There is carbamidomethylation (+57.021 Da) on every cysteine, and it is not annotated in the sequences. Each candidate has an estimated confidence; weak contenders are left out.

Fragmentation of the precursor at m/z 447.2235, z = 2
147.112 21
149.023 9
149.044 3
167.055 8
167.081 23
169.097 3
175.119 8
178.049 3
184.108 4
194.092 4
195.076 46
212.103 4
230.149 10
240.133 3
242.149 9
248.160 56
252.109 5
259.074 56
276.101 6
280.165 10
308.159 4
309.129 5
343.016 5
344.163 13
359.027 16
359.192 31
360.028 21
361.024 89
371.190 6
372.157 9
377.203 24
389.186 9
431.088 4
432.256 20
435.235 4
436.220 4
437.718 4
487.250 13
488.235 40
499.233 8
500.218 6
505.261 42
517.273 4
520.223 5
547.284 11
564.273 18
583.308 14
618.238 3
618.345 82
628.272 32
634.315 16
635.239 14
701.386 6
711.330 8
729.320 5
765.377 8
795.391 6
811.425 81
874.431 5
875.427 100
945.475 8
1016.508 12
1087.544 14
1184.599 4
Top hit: QM[+15.9949]IQETK
Est. probability: 99%
PTMs: oxidation on M2
Formula: C36H64N10O14S
Matched intensity: 43%
Cleavages seen: 6 of 6
Taxon: Homo sapiens
Measured neutral mass: 892.432 Da
Assigned peaks:
y5: 618.345
b2-NH3: 259.074
y2: 248.160
y4: 505.261
y4-NH3: 488.235
b5-H2O: 628.272
y3-H2O: 359.192
y3: 377.203
y1: 147.112
y4-H2O: 487.250
y2-H2O: 230.149
b3-NH3: 372.157
internal-IQ: 242.149
b3: 389.186
y6: 765.377
b4-H2O: 499.233
y6-CH4SO: 701.386
internal-IQE: 371.190
b2: 276.101
b4-NH3: 500.218
b6-H2O: 729.320
b2-CH4SO: 212.103

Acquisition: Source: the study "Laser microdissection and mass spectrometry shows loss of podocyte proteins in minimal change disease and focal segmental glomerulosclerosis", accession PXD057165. The biological material was derived from Homo sapiens. The sample: material: kidney glomeruli (laser-microdissected, FFPE biopsy); clinical group: membranous nephropathy. The digest was prepared with trypsin. Instrument | Q Exactive.